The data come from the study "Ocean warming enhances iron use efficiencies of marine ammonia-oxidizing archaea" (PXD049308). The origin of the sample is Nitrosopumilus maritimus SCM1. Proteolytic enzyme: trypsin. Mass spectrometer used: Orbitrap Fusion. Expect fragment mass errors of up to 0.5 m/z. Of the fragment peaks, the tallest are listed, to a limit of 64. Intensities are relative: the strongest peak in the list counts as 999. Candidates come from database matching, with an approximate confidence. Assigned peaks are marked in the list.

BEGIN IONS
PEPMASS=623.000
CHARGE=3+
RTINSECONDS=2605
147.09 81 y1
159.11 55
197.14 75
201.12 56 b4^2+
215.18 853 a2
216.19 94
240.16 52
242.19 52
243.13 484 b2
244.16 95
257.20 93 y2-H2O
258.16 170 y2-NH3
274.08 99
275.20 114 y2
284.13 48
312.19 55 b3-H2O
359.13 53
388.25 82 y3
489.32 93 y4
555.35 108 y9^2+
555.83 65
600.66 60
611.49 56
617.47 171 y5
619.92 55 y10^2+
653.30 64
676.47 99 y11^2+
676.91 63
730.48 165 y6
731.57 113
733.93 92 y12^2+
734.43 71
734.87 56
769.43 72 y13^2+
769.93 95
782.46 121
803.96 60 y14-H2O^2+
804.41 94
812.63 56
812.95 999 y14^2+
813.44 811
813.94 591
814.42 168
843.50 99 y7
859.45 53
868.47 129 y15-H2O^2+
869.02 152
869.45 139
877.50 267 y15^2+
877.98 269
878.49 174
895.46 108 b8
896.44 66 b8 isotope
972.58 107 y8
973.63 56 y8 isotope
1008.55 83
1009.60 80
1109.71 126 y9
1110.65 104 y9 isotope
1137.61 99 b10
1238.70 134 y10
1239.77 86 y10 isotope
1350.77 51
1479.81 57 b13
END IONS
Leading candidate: LESADIEHEIIQTLQK, 99%
Modifications: none | Elemental formula: C81H135N21O29 | Theoretical neutral mass: 1865.9735 Da | Intensity explained: 57% | Backbone bonds with an ion: 15 of 15 | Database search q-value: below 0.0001 | Protein match: DUF5679 domain-containing protein (Nmar_1591, A9A609) | Position in protein: 494-509 | Observed mass: 1865.978 Da | Residues the ladder does not order: none